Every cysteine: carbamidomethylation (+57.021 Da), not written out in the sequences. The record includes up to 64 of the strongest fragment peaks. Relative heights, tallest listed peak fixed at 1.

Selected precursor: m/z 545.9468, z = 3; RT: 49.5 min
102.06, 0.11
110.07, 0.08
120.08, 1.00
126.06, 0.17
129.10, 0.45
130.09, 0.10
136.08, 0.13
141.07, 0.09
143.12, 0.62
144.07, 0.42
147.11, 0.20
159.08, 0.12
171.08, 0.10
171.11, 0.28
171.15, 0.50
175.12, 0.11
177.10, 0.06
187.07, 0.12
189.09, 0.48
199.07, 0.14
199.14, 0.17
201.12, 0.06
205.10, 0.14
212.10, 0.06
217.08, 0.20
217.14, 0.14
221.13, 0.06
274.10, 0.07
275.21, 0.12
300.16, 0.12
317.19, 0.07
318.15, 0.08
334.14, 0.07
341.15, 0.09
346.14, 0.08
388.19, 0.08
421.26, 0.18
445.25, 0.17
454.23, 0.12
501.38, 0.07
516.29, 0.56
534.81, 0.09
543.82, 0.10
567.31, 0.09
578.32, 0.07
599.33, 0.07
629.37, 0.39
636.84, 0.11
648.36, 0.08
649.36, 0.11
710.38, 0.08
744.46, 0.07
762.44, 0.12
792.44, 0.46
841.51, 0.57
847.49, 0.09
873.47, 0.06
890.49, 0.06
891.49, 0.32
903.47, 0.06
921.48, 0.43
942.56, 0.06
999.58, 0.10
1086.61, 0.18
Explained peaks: 120.08 immonium F, 841.51 y7, 189.09 a2, 129.10 y1-H2O, 217.08 b2, 147.11 y1, 421.26 y7 2+, 1086.61 y10, 199.07 b2-H2O, 454.23 internal PNEL, 275.21 y2, 636.84 y12 2+, 102.06 immonium E, 999.58 y9, 130.09 y1-NH3, 543.82 y10 2+, 567.31 internal PNELL, 341.15 internal PNE, 534.81 y10-H2O 2+, 346.14 b3-H2O, 710.38 y13 2+, 501.38 y4, 334.14 internal FGE, 744.46 y6, 599.33 y11-H2O 2+, 274.10 internal GES, 942.56 y8
Peptide call: DTFGESGTPNELLKK
Chance of being right: 99%
Monoisotopic mass: 1634.8152 Da
Mass error: +2.1 ppm
Intensity explained: 42%
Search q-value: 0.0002
Order taken from the database: D1-T2, G4-E5, N10-E11

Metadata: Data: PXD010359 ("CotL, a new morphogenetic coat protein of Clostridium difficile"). Organism of origin: Clostridioides difficile 630. Proteolytic enzyme: trypsin. Instrument and fragmentation method: Q Exactive HF, HCD.